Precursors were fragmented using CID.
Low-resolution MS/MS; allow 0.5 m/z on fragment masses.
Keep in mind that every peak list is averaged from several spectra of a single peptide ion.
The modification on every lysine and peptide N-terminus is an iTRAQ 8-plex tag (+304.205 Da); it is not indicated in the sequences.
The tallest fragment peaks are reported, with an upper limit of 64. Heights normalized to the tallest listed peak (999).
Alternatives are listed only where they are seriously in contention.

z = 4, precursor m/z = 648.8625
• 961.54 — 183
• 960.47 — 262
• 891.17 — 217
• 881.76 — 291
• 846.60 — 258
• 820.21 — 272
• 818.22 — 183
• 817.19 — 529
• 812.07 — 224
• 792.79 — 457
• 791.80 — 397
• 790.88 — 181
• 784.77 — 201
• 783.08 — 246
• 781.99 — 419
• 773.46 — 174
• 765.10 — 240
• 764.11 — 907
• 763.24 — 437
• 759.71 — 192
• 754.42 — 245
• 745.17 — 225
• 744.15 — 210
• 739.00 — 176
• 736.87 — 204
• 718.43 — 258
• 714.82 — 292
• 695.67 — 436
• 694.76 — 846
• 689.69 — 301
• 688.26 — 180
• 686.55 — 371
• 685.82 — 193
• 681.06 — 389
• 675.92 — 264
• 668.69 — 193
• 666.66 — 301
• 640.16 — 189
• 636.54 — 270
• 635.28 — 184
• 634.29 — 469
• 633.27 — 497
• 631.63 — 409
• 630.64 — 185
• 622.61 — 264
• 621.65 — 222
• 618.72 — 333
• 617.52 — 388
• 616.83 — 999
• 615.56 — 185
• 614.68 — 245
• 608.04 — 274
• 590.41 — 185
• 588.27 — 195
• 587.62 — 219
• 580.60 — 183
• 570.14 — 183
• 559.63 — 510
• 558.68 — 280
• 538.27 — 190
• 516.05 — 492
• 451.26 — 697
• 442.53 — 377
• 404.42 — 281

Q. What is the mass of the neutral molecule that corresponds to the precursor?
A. The m/z less the proton mass (1.00728), all multiplied by 4, is 2591.421 Da.

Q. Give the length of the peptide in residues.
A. 15 residues long.

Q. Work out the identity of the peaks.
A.
  451.26 y_1 +K
  442.53 y_2 2+ +K
  516.05 y_3 2+ +F
  666.66 y_6 2+ +VDS
  694.76 y_7 2+ +G
  759.71 y_8 2+ +E
  817.19 y_9 2+ +D
  881.76 y_10 2+ +E
  404.42 b_1 +V
  590.41 b_3 +GE
  718.43 b_4 +Q
  960.47 b_6 +LE
  538.27 b_7 2+ +D
  631.63 b_9 2+ +EG
  681.06 b_10 2+ +V
  781.99 b_12 2+ +DS
  961.54 b_6 M+1

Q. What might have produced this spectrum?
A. VGEQLEDEGVDSFKK (prob. 99%)

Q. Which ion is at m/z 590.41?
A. m/z 590.41 is assigned as b_3, that is, the first 3 residues (VGE), charge 1+.

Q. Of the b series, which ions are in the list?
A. b1, b3, b4, b6, b7, b9, b10 and b12.

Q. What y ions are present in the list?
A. y1, y2, y3, y6, y7, y8, y9 and y10.